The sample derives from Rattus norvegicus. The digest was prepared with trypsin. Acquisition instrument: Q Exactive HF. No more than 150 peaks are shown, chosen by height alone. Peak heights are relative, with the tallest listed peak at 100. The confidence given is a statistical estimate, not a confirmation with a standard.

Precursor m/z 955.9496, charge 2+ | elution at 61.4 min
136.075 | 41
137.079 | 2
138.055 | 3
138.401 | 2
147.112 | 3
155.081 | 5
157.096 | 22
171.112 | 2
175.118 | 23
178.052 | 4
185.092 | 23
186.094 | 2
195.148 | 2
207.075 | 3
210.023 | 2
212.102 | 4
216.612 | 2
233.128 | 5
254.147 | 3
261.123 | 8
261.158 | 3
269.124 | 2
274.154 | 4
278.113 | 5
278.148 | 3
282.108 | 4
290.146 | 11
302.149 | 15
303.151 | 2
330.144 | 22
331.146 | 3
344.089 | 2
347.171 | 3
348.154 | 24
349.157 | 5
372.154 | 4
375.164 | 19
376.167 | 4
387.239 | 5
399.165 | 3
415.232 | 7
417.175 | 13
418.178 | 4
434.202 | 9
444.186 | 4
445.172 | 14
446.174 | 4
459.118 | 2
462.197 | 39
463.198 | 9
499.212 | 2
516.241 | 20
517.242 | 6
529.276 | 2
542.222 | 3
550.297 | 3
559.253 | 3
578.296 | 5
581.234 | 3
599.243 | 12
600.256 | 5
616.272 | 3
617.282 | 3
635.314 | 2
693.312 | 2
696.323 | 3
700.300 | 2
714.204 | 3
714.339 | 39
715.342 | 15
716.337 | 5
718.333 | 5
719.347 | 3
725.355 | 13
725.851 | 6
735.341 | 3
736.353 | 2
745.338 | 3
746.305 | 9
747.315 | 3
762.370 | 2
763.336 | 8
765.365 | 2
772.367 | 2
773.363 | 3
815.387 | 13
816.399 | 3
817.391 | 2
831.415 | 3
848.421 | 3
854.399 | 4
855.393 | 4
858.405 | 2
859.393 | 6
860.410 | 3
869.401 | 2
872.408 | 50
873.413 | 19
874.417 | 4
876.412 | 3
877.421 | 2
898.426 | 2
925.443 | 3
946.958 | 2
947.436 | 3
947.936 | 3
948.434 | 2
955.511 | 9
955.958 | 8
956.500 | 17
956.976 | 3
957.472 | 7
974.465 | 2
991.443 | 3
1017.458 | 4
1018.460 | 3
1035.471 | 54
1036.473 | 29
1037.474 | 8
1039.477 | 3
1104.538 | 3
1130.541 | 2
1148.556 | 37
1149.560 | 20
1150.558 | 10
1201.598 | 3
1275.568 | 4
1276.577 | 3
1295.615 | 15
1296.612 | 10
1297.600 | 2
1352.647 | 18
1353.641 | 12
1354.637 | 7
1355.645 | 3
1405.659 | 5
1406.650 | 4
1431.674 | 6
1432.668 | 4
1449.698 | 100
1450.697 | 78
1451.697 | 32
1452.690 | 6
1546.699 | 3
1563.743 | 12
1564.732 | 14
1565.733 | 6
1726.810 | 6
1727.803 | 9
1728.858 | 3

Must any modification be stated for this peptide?
No modification to report.

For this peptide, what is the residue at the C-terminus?
Arginine (R)

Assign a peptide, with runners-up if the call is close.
{"SPYNPGFLYGTPTPEDR": "secure"}

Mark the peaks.
mz,ion
175.12,y1 +R
290.15,y2 +D
516.24,y4 +PE
617.28,y5 +T
714.34,y6 +P
815.39,y7 +T
872.41,y8 +G
1035.47,y9 +Y
1148.56,y10 +L
1295.62,y11 +F
1352.65,y12 +G
1449.70,y13 +P
725.36,y13++
1563.74,y14 +N
1726.81,y15 +Y
185.09,b2 +SP
348.15,b3 +Y
462.20,b4 +N
559.25,b5 +P
616.27,b6 +G
763.34,b7 +F
876.41,b8 +L
1039.48,b9 +Y
499.21,y4-NH3
600.26,y5-NH3
696.32,y6-H2O
854.40,y8-H2O
1017.46,y9-H2O
1130.54,y10-H2O
1431.67,y13-H2O
1546.70,y14-NH3
773.36,y14-H2O++
330.14,b3-H2O
444.19,b4-H2O
445.17,b4-NH3
542.22,b5-NH3
599.24,b6-NH3
746.31,b7-NH3
858.41,b8-H2O
859.39,b8-NH3
157.10,a2
434.20,a4
735.34,a7
947.44,p-NH3++
155.08,int. PG
212.10,int. NP
233.13,int. PY-CO
261.12,int. PY
261.16,int. FL
269.12,int. NPG
278.11,int. YN
302.15,int. PGF
375.16,int. PYN
415.23,int. PGFL
578.30,int. PGFLY
635.31,int. PGFLYG
136.08,imm(Y)
137.08,imm(Y) 13C
186.09,b2 13C
303.15,int. PGF 13C
331.15,b3-H2O 13C
349.16,b3 13C
376.17,int. PYN 13C
446.17,b4-NH3 13C
463.20,b4 13C
517.24,y4 13C
715.34,y6 13C
725.85,y13++ 13C
747.32,b7-NH3 13C
873.41,y8 13C
874.42,y8 13C2
877.42,b8 13C
947.94,p-NH3++ 13C
948.43,p-NH3++ 13C2
1018.46,y9-H2O 13C
1036.47,y9 13C
1037.47,y9 13C2
1149.56,y10 13C
1150.56,y10 13C2
1296.61,y11 13C
1353.64,y12 13C
1354.64,y12 13C2
1355.65,y12 13C3
1432.67,y13-H2O 13C
1450.70,y13 13C
1451.70,y13 13C2
1452.69,y13 13C3
1727.80,y15 13C

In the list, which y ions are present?
y1, y2, y4, y5, y6, y7, y8, y9, y10, y11, y12, y13, y14 and y15.

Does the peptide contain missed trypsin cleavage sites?
No missed cleavages.